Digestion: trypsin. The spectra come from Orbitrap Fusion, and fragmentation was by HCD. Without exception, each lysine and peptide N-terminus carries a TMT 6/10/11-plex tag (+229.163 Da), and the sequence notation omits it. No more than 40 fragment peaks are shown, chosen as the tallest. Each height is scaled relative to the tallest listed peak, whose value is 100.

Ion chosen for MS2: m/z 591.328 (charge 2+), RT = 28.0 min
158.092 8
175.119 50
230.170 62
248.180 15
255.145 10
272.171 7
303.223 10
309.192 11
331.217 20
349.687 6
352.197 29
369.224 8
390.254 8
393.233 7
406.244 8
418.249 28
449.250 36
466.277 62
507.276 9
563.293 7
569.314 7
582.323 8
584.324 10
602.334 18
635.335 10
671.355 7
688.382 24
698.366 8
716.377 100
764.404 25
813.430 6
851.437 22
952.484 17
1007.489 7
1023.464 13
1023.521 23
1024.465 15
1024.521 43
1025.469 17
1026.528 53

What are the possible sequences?
- TSPSNPPPR (99%)

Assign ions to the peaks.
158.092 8 y1-NH3
175.119 50 y1
230.170 62 cleaved tag
248.180 15 ?
255.145 10 y2-NH3
272.171 7 y2
303.223 10 a1
309.192 11 ?
331.217 20 b1
349.687 6 ?
352.197 29 y3-NH3
369.224 8 y3
390.254 8 a2
393.233 7 ?
406.244 8 ?
418.249 28 b2
449.250 36 y4-NH3
466.277 62 y4
507.276 9 ?
563.293 7 y5-NH3
569.314 7 ?
582.323 8 p-H2O 2+
584.324 10 b4-H2O
602.334 18 b4
635.335 10 ?
671.355 7 ?
688.382 24 a5
698.366 8 b5-H2O
716.377 100 b5
764.404 25 y7
813.430 6 b6
851.437 22 y8
952.484 17 ?
1007.489 7 ?
1023.464 13 ?
1023.521 23 ?
1024.465 15 ?
1024.521 43 ?
1025.469 17 ?
1026.528 53 ?

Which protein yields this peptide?
RIC3 acetylcholine receptor chaperone, isoform C (RIC-3, Q9W2N4), residues 144 to 152 (other genes whose proteins hold it: 1).

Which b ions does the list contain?
b1, b2, b4, b5 and b6.